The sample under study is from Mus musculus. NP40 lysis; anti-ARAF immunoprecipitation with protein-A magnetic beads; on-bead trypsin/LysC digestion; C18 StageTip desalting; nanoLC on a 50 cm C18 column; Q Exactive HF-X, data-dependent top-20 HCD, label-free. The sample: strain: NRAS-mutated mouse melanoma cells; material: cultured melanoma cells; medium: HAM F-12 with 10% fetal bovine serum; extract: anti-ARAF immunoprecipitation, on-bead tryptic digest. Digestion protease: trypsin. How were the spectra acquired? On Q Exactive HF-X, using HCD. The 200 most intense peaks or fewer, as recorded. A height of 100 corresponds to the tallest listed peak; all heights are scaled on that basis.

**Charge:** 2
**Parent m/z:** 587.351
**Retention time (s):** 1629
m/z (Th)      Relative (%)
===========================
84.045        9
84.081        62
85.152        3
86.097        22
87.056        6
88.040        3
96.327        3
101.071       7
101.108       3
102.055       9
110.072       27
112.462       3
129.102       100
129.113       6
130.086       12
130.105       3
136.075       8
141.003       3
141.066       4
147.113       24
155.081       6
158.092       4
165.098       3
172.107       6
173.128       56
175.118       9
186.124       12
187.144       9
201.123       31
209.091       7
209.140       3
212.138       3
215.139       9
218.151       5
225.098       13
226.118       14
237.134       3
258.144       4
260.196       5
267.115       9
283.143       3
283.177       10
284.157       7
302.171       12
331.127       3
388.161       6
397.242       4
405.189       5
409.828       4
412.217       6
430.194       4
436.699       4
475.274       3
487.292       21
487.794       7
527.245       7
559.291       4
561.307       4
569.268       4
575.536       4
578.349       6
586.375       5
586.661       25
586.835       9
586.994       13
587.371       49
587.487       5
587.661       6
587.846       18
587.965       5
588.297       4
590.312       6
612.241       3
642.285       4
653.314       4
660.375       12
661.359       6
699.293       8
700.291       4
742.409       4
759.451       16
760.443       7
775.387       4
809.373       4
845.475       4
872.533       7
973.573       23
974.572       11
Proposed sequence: TVTIVVRGSNK
Match confidence: very strong
Theoretical neutral mass: 1172.6877 Da
Bond coverage: 6 of 10
Species: Mus musculus
Precursor neutral mass: 1172.687 Da
Fragment annotation: 129.10 is y1-H2O, 84.08 is imm(K-NH3), 173.13 is a2, 201.12 is b2, 147.11 is y1, 973.57 is y9, 86.10 is imm(L/I), 487.29 is y9²⁺, 759.45 is y7, 660.38 is y6, 130.09 is y1-NH3, 302.17 is b3, 974.57 is y9 iso1, 872.53 is y8, 284.16 is b3-H2O, 487.79 is y9²⁺ iso1, 129.11 is imm(R), 87.06 is imm(N), 578.35 is precursor-H2O²⁺, 561.31 is y5, 742.41 is y7-NH3, 397.24 is b4-H2O, 101.11 is imm(K), 130.11 is y1-H2O iso1